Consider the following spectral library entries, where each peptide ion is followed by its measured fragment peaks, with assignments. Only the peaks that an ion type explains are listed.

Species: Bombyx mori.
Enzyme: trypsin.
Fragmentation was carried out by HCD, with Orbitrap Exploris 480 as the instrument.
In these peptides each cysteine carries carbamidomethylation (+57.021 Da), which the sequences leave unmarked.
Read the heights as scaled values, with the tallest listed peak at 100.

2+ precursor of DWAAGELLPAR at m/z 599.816
159.092 19 imm W
169.098 8 int PA
175.119 37 y1+
274.119 84 a2+
284.104 20 b2-H2O+
300.156 7 int GEL
302.114 79 b2+
326.183 22 y3-NH3+
343.209 38 y3+
373.151 30 b3+
456.295 19 y4+
569.379 31 y5+
698.423 14 y6+
755.443 85 y7+
826.481 81 y8+
897.518 100 y9+
Confidence in the match: 99%

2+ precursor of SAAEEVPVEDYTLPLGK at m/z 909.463
159.078 14 b2+
169.134 7 int VP-CO
171.114 4 int LG
173.092 4 int AE-CO
183.150 4 int LP-CO
197.129 8 int VP
201.087 20 int AE
204.135 13 y2+
211.145 5 int LP
230.114 18 b3+
259.093 14 int EE
326.172 8 int EVP
330.131 24 int AEE
341.146 12 b4-H2O+
358.162 5 int EEV
359.157 18 b4+
414.273 62 y4+
441.199 15 int PVED
460.207 7 a5+
470.189 16 b5-H2O+
488.200 30 b5+
527.358 10 y5+
559.273 7 a6+
569.259 6 b6-H2O+
587.268 8 b6+
604.261 10 int PVEDY
616.337 7 y11++
628.405 6 y6+
705.311 13 int PVEDYT
791.471 7 y7+
906.501 6 y8+
1035.542 9 y9+
1213.650 5 y11-H2O+
1231.661 100 y11+
1330.724 10 y12+
1459.780 5 y13+
Confidence in the match: 99%

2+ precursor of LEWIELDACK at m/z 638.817
133.043 7 imm C(cam)
147.113 21 y1+
159.092 100 imm W
201.124 3 int LD-CO
215.140 52 a2+
229.118 3 int LD
243.135 33 b2+
272.177 28 int WI-CO
288.135 3 int EW-CO
300.173 7 int WI
307.144 24 y2+
316.128 4 int EW
340.152 4 int ELD-H2O
347.103 3 int DAC
358.162 4 int ELD
378.182 20 y3+
429.213 17 b3+
493.209 18 y4+
606.294 22 y5+
717.323 12 y6-H2O+
735.336 51 y6+
848.422 34 y7+
1034.501 26 y8+
1163.550 5 y9+
Confidence in the match: 99%